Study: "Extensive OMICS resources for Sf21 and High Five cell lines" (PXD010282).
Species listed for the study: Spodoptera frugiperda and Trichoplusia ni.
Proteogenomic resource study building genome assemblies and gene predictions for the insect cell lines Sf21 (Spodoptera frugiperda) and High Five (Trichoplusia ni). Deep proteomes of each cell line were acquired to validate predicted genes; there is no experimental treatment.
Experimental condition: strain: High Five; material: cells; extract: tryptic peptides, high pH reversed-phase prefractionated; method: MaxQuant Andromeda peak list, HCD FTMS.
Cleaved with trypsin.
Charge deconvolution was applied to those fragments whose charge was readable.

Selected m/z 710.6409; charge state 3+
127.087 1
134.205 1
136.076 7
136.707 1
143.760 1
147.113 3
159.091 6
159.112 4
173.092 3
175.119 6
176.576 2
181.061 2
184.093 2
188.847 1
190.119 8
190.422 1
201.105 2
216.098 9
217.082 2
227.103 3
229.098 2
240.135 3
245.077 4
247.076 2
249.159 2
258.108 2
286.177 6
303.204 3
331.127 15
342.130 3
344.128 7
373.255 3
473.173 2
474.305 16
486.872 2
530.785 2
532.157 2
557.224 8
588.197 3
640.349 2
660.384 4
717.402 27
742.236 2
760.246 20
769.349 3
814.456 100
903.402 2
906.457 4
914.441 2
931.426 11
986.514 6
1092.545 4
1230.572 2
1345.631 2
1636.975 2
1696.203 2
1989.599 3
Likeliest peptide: SQDPEPMDEDGDPGWTVVR
Conf.: very high, 99%
PTMs: none
Bonds covered: 11 of 18
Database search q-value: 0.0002
Source protein: Pre-rRNA-processing protein TSR2 homolog (LOC113492973, A0A7E5VE19)
Location: 162-180
Stretches of unproven order: S1-Q2, P4-E5, P6-D8, E9-D10, G11-D12
Peak annotations: y1 = 175.119, y3 = 373.255, y4 = 474.305, y5 = 660.384, y6 = 717.402, y7 = 814.456, y9 = 986.514, y11 = 1230.572, b2 = 216.098, b3 = 331.127, b5 = 557.224, PM-CO internal = 201.105, DE-CO internal = 217.082, PE internal = 227.103, PM internal = 229.098, DE internal = 245.077, MD internal = 247.076, DPE internal = 342.130, PMD internal = 344.128, EPMD internal = 473.173, PMDED internal = 588.197, PGWTVV internal = 640.349, imm W = 159.091